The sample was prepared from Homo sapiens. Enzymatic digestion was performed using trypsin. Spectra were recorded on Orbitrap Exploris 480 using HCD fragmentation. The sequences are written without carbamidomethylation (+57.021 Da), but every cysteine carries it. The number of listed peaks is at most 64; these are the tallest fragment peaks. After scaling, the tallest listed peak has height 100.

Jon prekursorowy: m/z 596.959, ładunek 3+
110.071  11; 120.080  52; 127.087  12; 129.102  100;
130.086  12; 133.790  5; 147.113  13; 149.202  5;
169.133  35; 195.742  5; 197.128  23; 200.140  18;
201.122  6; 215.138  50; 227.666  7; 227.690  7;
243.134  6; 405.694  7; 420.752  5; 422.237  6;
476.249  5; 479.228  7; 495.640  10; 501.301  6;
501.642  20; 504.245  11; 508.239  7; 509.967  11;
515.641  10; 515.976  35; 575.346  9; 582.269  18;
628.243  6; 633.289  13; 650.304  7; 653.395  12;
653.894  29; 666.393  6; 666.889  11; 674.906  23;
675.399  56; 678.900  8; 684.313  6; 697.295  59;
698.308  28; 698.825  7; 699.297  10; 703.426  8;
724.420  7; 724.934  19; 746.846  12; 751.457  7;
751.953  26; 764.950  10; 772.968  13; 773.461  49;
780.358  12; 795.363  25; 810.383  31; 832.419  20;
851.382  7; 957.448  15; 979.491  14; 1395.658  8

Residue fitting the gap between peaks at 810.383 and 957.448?
Gap: 147.065 | Match: phenylalanine (F) | Residue mass: 147.068

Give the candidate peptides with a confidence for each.
* AKPPPPDEFLDCFQK | 99%

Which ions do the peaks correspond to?
120.080: F immonium, 129.102: y1-H2O, 130.086: y1-NH3, 147.113: y1, 200.140: b2, 405.694: y6^2, 422.237: y3, 479.228: y7^2, 504.245: int. PPPPD, 582.269: y4, 633.289: int. PPPPDE, 684.313: b12^2, 697.295: y5, 698.308: y11^2, 746.846: y12^2, 795.363: y13^2, 810.383: y6, 832.419: b8, 957.448: y7, 979.491: b9

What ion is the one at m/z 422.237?
It is y3 at m/z 422.237: the last 3 residues (FQK), charge 1+.